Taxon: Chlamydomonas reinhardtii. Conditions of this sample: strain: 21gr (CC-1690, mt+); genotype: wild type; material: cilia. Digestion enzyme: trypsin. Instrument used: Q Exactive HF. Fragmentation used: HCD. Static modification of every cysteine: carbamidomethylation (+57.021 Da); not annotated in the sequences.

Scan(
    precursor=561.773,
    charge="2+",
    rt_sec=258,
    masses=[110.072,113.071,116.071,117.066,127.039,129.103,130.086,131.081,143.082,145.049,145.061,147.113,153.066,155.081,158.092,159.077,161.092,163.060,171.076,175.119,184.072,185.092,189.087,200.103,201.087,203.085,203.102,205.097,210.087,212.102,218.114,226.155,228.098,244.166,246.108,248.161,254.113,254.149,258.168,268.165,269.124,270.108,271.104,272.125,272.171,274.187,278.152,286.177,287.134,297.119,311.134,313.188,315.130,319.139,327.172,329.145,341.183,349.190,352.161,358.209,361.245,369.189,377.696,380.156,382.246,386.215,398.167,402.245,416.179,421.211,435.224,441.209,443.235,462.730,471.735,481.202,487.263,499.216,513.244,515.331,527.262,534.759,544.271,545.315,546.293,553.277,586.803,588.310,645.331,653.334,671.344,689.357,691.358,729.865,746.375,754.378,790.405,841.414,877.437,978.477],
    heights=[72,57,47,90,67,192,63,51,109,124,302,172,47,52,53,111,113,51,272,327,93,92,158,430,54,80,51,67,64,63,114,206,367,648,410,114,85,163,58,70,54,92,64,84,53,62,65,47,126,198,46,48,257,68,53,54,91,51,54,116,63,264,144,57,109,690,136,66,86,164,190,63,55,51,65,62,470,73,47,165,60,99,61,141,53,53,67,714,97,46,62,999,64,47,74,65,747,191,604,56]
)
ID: SGTSTTTTPNR - 99%
Modified residues: none
Formula: C43H75N15O20
Monoisotopic mass: 1121.5313 Da
Matched intensity: 51%
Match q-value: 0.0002
Precursor neutral mass: 1121.531 Da
Residues the ladder does not order: S1-G2, P9-N10
Matched peaks: 117.066 = a2+; 131.081 = int GT-CO; 145.061 = b2+; 158.092 = y1-NH3+; 159.077 = int GT; 161.092 = int TS-CO; 171.076 = int TS-H2O; 175.119 = y1+; 185.092 = int TT-H2O; 189.087 = int TS; 203.102 = int TT; 212.102 = int PN; 218.114 = a3+; 228.098 = b3-H2O+; 246.108 = b3+; 315.130 = b4-H2O+; 369.189 = y3-NH3+; 386.215 = y3+; 416.179 = b5-H2O+; 487.263 = y4+; 588.310 = y5+; 671.344 = y6-H2O+; 689.357 = y6+; 790.405 = y7+; 877.437 = y8+; 978.477 = y9+